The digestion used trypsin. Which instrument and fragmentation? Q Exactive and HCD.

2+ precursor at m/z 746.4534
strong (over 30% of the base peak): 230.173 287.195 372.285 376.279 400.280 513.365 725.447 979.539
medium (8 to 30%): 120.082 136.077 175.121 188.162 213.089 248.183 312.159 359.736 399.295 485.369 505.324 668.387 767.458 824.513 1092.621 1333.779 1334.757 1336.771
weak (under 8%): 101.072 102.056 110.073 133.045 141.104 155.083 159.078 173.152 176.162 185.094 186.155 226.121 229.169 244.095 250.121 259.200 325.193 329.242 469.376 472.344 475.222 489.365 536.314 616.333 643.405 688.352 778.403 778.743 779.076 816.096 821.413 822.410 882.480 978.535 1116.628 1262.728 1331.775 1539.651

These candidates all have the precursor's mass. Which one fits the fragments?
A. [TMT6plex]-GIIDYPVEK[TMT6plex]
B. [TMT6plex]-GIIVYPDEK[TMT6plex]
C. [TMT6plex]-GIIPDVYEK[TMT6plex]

Candidate C. Counting the matched b and y ions gives 8 for A, 8 for B and 13 for C.

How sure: very high, 99%
Fragment ions: 376.279 y1 | 505.324 y2 | 668.387 y3 | 767.458 y4 | 882.480 y5 | 979.539 y6 | 1092.621 y7 | 287.195 b1 | 400.280 b2 | 513.365 b3 | 725.447 b5 | 824.513 b6 | 1116.628 b8 | 259.200 a1 | 372.285 a2 | 485.369 a3 | 185.094 internal PD-CO | 213.089 internal PD | 312.159 internal PDV | 475.222 internal PDVY | 102.056 E immonium | 136.077 Y immonium | 230.173 whole tag